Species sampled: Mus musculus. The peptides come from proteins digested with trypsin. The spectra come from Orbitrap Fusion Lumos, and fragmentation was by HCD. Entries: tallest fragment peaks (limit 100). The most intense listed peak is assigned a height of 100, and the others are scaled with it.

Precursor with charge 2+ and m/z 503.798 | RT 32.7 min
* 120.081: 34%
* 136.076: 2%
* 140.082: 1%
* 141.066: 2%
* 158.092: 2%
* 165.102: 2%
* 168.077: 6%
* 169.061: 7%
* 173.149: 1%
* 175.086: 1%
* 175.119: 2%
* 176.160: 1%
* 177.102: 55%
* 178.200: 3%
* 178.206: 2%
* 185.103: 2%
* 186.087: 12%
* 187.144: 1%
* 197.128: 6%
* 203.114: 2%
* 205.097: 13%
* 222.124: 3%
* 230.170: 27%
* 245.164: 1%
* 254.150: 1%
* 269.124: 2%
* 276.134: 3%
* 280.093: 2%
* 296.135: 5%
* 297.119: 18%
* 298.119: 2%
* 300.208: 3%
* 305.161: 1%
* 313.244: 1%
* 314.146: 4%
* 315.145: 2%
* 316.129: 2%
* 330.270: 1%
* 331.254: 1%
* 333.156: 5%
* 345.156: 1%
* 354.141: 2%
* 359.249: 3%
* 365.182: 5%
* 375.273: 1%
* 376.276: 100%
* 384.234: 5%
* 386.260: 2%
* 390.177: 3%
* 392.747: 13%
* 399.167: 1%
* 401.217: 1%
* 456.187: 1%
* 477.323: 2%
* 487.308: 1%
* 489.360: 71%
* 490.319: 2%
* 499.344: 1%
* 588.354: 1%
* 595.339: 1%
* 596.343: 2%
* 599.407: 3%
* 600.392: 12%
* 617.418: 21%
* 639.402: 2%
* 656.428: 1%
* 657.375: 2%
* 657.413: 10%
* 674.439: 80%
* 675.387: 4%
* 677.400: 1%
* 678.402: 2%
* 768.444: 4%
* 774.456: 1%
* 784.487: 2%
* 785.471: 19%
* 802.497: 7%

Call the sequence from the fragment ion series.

The uncharged mass of the precursor at m/z 503.798 (2+) is 1005.581 Da.

Here is the y series, read from the C-terminus and starting from water plus a proton (19.018):
y1 376.276: +357.258 = K(+229.16)
y2 489.360: +113.084 = L/I
y3 617.418: +128.058 = Q
y4 674.439: +57.021 = G
y5 802.497: +128.058 = Q
MH+ - last y ion: 204.09 = possibly F + G (order not shown)

b series | from N-terminus | start H+ (1.007):
b2 205.097: +204.090 = possibly F + G (order not shown)
b3 333.156: +128.059 = Q
b4 390.177: +57.021 = G
Subtract the last b ion from the whole peptide (MH+, less water): 598.40 = residues not identified by this step

These steps get as far as <gap 204.090>QGQLK[TMT6plex], leaving the gaps open. L stands for leucine or isoleucine, which have the same mass.

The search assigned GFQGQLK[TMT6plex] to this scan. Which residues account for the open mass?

The gap of 204.090 is GF, calculated 204.090.
Calculated mass 1005.581 Da; observed 1005.581 Da.

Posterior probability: 98%
Fragment assignments: {"imm. F": 120.081, "int. QG-CO": 158.092, "a2": 177.102, "int. QG": 186.087, "b2": 205.097, "whole tag": 230.170, "int. FQ": 276.134, "a3": 305.161, "int. QGQ": 314.146, "b3-H2O": 315.145, "b3-NH3": 316.129, "b3": 333.156, "y1-NH3": 359.249, "y1": 376.276, "b4": 390.177, "y2": 489.360, "y3-H2O": 599.407, "y3-NH3": 600.392, "y3": 617.418, "y4-H2O": 656.428, "y4-NH3": 657.413, "y4": 674.439, "y5-NH3": 785.471, "y5": 802.497}